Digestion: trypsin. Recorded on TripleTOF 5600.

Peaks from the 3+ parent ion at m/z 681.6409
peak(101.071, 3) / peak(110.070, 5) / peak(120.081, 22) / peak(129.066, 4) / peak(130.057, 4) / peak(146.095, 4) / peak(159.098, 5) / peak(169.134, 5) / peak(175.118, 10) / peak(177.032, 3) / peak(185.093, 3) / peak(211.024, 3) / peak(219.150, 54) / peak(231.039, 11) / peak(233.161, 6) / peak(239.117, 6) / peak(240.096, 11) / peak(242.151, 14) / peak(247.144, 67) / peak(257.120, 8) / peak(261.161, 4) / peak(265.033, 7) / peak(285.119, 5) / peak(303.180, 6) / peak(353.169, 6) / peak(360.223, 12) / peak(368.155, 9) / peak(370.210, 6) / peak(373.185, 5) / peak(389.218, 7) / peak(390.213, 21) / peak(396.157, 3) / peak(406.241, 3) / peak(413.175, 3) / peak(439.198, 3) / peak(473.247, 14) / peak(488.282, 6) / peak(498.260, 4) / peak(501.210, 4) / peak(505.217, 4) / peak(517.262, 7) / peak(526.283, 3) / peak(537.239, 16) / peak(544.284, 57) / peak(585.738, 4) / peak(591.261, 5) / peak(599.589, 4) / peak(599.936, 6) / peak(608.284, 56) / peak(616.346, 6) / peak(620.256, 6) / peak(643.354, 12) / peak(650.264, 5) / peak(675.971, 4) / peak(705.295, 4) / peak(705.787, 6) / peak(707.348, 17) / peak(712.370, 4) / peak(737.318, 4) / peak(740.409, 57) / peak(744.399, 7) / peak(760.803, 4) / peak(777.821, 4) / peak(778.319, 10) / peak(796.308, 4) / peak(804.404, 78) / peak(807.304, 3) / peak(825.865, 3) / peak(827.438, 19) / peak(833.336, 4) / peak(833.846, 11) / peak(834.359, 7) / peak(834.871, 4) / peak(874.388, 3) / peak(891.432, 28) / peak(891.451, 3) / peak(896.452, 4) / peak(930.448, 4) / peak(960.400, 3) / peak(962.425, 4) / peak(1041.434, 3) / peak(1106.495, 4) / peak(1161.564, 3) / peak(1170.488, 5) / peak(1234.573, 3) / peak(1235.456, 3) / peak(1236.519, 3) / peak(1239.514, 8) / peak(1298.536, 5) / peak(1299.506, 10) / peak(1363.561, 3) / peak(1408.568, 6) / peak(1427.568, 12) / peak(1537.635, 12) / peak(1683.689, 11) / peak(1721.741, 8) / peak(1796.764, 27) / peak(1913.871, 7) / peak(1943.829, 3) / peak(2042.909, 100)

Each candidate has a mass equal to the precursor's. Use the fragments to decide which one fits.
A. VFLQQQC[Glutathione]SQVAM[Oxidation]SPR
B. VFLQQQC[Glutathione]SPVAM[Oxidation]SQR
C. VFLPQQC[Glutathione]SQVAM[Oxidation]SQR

B = VFLQQQC[Glutathione]SPVAM[Oxidation]SQR. Count the b and y ions that match: 16 for A, 21 for B and 11 for C.

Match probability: 90%
What each peak is:
101.071  imm. Q
120.081  imm. F
175.118  y1+
185.093  internal-SP
219.150  a2+
242.151  internal-LQ
247.144  b2+
261.161  internal-FL
303.180  y2+
360.223  b3+
370.210  internal-LQQ
373.185  y3-NH3+
389.218  internal-FLQ
390.213  y3+
473.247  y4-CH4SO+
488.282  b4+
537.239  y4+
544.284  y5-CH4SO+
591.261  y5-NH3+
608.284  y5+
616.346  b5+
643.354  y6-CH4SO+
650.264  y9++
675.971  precursor-NH3+++
705.295  y10-H2O++
705.787  y10-NH3++
707.348  y6+
744.399  b6+
778.319  y11++
804.404  y7+
827.438  y8-CH4SO+
833.336  y12-H2O++
833.846  y12-NH3++
891.432  y8+
1239.514  b8+
1299.506  y9+
1363.561  y10-CH4SO+
1427.568  y10+
1537.635  y11-H2O+
1683.689  y12+
1796.764  y13+
1943.829  y14+
2042.909  precursor+